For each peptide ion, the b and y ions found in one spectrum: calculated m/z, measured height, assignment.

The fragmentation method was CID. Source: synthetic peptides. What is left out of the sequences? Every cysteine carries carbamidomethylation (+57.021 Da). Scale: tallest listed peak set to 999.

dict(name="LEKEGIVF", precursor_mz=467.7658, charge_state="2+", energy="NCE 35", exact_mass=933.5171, mz_array=[166.086, 243.134, 265.155, 335.692, 371.229, 378.239, 385.226, 411.224, 435.260, 500.271, 557.293, 564.303, 670.377, 692.398, 769.445, 821.440], intensity_array=[494, 301, 279, 7, 470, 8, 217, 7, 18, 36, 15, 44, 407, 847, 999, 114], annotation=["y1", "b2", "y2", "b6^2", "b3", "y3", "b7^2", "y7^2", "y4", "b4", "b5", "y5", "b6", "y6", "b7", "y7"])

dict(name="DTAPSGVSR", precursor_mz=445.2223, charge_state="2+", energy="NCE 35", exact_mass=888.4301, mz_array=[175.119, 217.082, 262.151, 288.119, 301.666, 337.185, 361.219, 385.172, 387.709, 418.241, 472.204, 505.273, 529.225, 602.326, 628.294, 673.363, 715.326], intensity_array=[5, 116, 57, 143, 384, 286, 13, 8, 14, 39, 13, 30, 8, 999, 42, 311, 4], annotation=["y1", "b2", "y2", "b3", "y6^2", "y7^2", "y3", "b4", "y8^2", "y4", "b5", "y5", "b6", "y6", "b7", "y7", "b8"])

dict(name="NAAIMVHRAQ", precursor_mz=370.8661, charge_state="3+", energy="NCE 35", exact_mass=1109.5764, mz_array=[147.076, 186.087, 187.611, 218.114, 256.140, 257.124, 305.675, 370.208, 374.215, 427.737, 447.242, 463.255, 498.774, 501.249, 511.274, 610.342, 741.382, 854.466], intensity_array=[89, 138, 9, 5, 56, 100, 38, 2, 2, 280, 38, 999, 109, 6, 51, 13, 3, 1], annotation=["y1", "b2", "y3^2", "y2", "y4^2", "b3", "y5^2", "b4", "y3", "y7^2", "b8^2", "y8^2", "y9^2", "b5", "y4", "y5", "y6", "y7"])